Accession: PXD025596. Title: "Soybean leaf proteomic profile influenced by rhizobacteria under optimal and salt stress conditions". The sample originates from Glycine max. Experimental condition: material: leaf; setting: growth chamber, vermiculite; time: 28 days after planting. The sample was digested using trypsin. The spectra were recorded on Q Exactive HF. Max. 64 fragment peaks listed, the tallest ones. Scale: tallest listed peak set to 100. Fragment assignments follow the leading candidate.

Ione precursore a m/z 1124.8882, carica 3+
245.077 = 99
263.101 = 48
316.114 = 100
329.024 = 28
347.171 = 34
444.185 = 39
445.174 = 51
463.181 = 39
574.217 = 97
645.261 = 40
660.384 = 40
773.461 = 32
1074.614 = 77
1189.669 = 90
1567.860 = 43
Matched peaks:
660.384,y5
773.461,y6
1074.614,y9
1189.669,y10
1567.860,y13
347.171,b3
444.185,b4-H2O
445.174,b4-NH3
574.217,b5-NH3
645.261,b6-NH3
245.077,int. DE
263.101,int. FD
316.114,int. DEA
463.181,int. AFDE
Hits:
1. QAFDEAISELDTLNEESYKDSTLIMQLLR 60%
Observed mass: 3371.643 Da